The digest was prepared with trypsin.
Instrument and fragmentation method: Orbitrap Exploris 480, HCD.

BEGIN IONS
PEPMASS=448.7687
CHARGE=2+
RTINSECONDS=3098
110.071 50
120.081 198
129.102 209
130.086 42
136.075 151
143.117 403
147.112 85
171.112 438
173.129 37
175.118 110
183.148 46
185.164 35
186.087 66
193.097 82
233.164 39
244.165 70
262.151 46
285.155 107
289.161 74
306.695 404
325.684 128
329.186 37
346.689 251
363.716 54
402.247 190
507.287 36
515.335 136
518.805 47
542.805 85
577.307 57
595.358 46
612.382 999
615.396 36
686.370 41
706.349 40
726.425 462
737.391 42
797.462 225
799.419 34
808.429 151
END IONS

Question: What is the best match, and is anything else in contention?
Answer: {"VANPLLNR": "confident"}

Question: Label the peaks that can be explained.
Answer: 175.118: y1 | 289.161: y2 | 402.247: y3 | 612.382: y5 | 306.695: y5^2+ | 726.425: y6 | 363.716: y6^2+ | 797.462: y7 | 171.112: b2 | 285.155: b3 | 595.358: y5-NH3 | 143.117: a2 | 186.087: int. AN

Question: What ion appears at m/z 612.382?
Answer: That peak, m/z 612.382, is y5: the last 5 residues (PLLNR), charge 1+.

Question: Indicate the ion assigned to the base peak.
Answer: At m/z 612.382: y5, corresponding to the last 5 residues (PLLNR), charge 1+.

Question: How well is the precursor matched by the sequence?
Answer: Using the theoretical m/z of 448.7693, one obtains an error of -1.2 ppm.

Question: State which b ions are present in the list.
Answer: b2 and b3.